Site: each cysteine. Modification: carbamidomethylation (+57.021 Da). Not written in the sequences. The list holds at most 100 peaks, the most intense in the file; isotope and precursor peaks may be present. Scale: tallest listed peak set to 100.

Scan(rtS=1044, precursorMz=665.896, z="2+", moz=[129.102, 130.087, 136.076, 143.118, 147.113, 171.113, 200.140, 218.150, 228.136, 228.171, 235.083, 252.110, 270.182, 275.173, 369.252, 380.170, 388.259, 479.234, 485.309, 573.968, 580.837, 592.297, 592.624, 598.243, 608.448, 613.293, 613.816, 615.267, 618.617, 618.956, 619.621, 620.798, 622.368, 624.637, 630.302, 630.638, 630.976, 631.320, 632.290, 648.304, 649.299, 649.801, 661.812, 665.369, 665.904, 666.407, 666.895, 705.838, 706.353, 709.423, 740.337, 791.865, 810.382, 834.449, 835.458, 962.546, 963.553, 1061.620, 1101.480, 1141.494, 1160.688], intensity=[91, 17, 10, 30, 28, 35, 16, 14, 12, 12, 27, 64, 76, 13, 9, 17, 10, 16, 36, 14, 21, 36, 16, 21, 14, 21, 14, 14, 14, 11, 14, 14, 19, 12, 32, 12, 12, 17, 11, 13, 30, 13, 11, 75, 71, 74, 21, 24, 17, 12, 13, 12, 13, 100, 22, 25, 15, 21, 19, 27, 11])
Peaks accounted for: 147.113 y1+, 275.173 y3+, 388.259 y4+, 485.309 y5+, 622.368 y6+, 834.449 y8+, 962.546 y9+, 1061.620 y10+, 1160.688 y11+, 171.113 b2+, 270.182 b3+, 369.252 b4+, 709.423 b7+, 129.102 y1-H2O+, 130.087 y1-NH3+, 143.118 a2+, 631.320 internal PDHPLA, 835.458 y8+ isotope, 963.553 y9+ isotope
Candidate: AVVVKPDHPLAGK
Match confidence: very strong, 98%
Theoretical neutral mass: 1329.7769 Da | Bonds covered: 9 of 12 | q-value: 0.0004 | Residues the ladder does not order: A1-V2, P6-D7, A11-G12

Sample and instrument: Proteolysis: trypsin. The measurements used LTQ Orbitrap Elite as the mass spectrometer and HCD for fragmentation.